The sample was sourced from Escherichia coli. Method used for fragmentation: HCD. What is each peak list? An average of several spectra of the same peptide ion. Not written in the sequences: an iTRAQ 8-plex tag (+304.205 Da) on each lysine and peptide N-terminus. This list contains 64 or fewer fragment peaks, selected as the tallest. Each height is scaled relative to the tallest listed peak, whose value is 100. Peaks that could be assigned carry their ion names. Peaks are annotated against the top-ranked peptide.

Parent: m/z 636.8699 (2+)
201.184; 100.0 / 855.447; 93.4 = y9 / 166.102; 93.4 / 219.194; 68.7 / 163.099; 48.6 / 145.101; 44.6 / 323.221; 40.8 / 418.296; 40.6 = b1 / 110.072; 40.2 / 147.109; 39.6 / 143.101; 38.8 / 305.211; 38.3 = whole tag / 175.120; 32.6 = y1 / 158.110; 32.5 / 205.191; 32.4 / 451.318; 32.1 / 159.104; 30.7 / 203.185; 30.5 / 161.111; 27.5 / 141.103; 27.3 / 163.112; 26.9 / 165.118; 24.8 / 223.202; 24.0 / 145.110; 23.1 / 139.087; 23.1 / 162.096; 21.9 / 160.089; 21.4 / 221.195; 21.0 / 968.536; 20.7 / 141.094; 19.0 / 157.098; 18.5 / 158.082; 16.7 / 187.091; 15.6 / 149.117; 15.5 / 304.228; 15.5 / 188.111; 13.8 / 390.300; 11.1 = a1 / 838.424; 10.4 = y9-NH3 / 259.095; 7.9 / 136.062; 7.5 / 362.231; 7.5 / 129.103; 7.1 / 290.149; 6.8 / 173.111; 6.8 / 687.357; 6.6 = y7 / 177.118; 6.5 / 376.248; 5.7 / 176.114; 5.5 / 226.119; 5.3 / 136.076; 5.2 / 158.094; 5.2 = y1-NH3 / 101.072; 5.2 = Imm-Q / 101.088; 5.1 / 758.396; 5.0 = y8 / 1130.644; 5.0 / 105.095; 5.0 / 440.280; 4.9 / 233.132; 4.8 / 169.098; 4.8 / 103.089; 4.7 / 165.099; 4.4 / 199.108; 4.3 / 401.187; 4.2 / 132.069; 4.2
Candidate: IPAGVGNGQR
Chance of being right: 90%
Theoretical neutral mass: 1271.7253 Da | Cleavages seen: 4 of 9 | Order not fixed by the main ion series: G4-Q9